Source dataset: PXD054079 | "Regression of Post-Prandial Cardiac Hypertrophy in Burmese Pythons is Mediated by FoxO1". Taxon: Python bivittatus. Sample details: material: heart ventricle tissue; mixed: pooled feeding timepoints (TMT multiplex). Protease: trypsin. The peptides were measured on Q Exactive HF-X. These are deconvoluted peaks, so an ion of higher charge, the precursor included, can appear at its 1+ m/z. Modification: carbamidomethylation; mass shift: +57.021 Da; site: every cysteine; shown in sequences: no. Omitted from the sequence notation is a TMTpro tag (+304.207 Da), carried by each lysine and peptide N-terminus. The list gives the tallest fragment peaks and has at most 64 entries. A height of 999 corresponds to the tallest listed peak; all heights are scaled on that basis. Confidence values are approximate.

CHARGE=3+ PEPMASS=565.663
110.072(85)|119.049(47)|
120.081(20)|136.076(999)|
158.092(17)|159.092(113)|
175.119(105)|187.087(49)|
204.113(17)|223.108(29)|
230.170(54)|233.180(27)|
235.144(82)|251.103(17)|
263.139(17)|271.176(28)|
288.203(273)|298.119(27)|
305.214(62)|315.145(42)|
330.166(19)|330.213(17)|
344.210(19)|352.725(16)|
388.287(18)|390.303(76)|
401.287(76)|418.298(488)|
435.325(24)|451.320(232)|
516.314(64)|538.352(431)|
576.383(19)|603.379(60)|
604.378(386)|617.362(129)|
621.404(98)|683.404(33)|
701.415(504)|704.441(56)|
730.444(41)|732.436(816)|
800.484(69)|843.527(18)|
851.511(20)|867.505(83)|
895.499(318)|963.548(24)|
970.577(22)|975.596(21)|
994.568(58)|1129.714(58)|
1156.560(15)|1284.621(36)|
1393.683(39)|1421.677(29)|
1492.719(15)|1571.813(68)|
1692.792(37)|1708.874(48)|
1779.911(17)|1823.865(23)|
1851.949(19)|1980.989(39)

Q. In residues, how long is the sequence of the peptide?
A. Residue count: 8.

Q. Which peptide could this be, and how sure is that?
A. IWQYVYSK, probability 99%

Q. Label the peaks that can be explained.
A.
| m/z | ion |
|---|---|
| 136.076 | Imm-Y |
| 159.092 | Imm-W |
| 223.108 | int. YS-CO |
| 235.144 | int. YV-CO |
| 251.103 | int. YS |
| 263.139 | int. YV |
| 305.214 | whole tag |
| 315.145 | int. WQ |
| 390.303 | a1 |
| 418.298 | b1 |
| 451.320 | y1 |
| 538.352 | y2 |
| 576.383 | a2 |
| 604.378 | b2 |
| 683.404 | y3-H2O |
| 701.415 | y3 |
| 704.441 | a3 |
| 732.436 | b3 |
| 800.484 | y4 |
| 867.505 | a4 |
| 895.499 | b4 |
| 963.548 | y5 |
| 994.568 | b5 |